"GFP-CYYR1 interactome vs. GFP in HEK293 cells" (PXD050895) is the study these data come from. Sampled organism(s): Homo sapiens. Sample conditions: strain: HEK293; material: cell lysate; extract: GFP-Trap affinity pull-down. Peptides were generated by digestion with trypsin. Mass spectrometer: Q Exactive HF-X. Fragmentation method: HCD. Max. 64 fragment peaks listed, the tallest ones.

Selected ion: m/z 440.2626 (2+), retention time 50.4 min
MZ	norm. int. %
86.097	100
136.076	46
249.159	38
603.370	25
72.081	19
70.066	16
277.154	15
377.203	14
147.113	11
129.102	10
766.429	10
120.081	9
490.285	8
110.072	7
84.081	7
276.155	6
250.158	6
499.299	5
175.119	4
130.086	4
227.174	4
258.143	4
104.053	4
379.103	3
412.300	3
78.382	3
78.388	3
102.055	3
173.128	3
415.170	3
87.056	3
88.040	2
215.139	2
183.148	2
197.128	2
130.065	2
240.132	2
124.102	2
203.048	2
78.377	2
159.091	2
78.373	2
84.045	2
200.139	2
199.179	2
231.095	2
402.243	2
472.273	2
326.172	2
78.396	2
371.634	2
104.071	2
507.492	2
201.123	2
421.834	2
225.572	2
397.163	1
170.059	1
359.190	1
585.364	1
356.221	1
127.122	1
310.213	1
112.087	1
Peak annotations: [(84.045, "E-H2O immonium"), (84.081, "K-NH3 immonium"), (86.097, "L/I immonium"), (102.055, "E immonium"), (129.102, "y1-H2O+"), (130.086, "y1-NH3+"), (136.076, "Y immonium"), (147.113, "y1+"), (197.128, "LT-H2O internal"), (199.179, "LL-CO internal"), (215.139, "LT internal"), (227.174, "LL internal"), (231.095, "TE internal"), (249.159, "a2+"), (258.143, "y2-H2O+"), (276.155, "y2+"), (277.154, "b2+"), (359.190, "y3-H2O+"), (377.203, "y3+"), (472.273, "y4-H2O+"), (490.285, "y4+"), (585.364, "y5-H2O+"), (603.370, "y5+"), (766.429, "y6+")]
Assignment: LYLLTEK
Conf.: 99%
Modified residues: none
Formula: C42H70N8O12
Mass error: -0.8 ppm
Matched intensity: 70%
Bonds covered: 6 of 6
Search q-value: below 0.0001
Source protein: Thiopurine S-methyltransferase (TPMT, P51580)
Position in protein: 239-245
Stretches of unproven order: none